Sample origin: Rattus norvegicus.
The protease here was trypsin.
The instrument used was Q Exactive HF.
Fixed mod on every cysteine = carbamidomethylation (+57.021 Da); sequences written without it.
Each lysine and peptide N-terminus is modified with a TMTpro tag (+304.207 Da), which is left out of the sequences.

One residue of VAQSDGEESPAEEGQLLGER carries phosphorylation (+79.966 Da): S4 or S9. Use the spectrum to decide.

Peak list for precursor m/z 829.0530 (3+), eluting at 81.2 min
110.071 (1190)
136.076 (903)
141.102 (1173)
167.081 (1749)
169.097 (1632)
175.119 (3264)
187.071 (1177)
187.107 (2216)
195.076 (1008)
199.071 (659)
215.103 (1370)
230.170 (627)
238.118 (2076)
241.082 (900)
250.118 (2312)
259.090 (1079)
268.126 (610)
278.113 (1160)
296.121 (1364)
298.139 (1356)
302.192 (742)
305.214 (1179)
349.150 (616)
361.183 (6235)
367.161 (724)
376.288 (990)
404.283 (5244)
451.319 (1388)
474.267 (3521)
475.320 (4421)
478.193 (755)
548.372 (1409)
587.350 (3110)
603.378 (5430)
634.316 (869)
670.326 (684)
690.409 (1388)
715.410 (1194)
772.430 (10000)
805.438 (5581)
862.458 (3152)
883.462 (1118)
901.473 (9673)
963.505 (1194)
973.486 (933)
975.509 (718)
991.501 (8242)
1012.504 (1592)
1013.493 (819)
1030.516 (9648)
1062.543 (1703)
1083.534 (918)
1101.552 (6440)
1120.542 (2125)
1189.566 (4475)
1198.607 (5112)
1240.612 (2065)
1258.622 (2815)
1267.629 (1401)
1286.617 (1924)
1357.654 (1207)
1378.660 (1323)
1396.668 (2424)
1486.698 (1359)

The signal assigned to b_5+ at 805.438, b_6+ at 862.458 and b_7+ at 991.501 is compatible with S9 and not with S4. The residue carrying it is S9: VAQSDGEES(+79.97)PAEEGQLLGER.

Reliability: firm, 99%
Ions assigned:
y_7+: 772.430
y_8+: 901.473
y_9+: 1030.516
b_7+: 991.501
y_10+: 1101.552
y_3+: 361.183
b_5+: 805.438
b_3+: 603.378
b_1+: 404.283
y_11+: 1198.607
b_9-H3PO4+: 1189.566
b_2+: 475.320
y_4+: 474.267
y_1+: 175.119
b_6+: 862.458
y_5+: 587.350
y_13-H3PO4+: 1396.668
b_8+: 1120.542
b_10-H3PO4+: 1286.617
internal PA: 169.097
y_9-H2O+: 1012.504
y_12-H3PO4+: 1267.629
b_4+: 690.409
b_12-H3PO4+: 1486.698
internal PAE: 298.139
b_11-H3PO4+: 1357.654
y_6+: 715.410
a_7+: 963.505
whole tag: 305.214
internal GE: 187.071
internal PA-CO: 141.102
y_8-H2O+: 883.462
a_1+: 376.288
b_7-H2O+: 973.486
y_10-H2O+: 1083.534
y_12-H3PO4++: 634.316
y_9-NH3+: 1013.493